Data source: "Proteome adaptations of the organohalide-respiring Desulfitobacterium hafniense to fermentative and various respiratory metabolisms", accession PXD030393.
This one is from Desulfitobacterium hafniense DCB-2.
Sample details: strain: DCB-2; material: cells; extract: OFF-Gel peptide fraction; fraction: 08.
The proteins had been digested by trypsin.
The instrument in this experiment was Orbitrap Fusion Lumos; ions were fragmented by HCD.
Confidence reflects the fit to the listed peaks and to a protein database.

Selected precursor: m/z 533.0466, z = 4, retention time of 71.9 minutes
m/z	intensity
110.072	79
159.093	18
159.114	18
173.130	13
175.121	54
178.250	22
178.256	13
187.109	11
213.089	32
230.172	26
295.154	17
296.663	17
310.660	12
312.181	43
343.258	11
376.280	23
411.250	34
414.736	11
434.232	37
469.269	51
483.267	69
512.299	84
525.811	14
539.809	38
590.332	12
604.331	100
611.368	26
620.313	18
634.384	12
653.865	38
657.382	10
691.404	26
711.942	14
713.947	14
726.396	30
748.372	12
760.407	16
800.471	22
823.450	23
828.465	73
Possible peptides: {"[TMT6plex]-IYQGHHLEVPDVTVHR": "99%"}
Monoisotopic mass: 2128.1381 Da
Precursor mass error: +9.0 ppm
From protein: Diacylglycerol kinase catalytic region (Dhaf_0869, B8FX46)
Position in protein: 253-268
Taxon: Desulfitobacterium hafniense
Observed mass: 2128.157 Da
Residues whose order the peaks leave open: Y2-Q3
Explained peaks: [(175.12, "y1"), (312.18, "y2"), (411.25, "y3"), (512.30, "y4"), (611.37, "y5"), (726.40, "y6"), (823.45, "y7"), (343.26, "b1"), (634.38, "b3"), (691.40, "b4"), (828.47, "b5"), (414.74, "b5²⁺"), (483.27, "b6²⁺"), (539.81, "b7²⁺"), (604.33, "b8²⁺"), (653.87, "b9²⁺"), (295.15, "y2-NH3"), (800.47, "a5"), (213.09, "int(PD)"), (110.07, "immonium H"), (230.17, "tag ion")]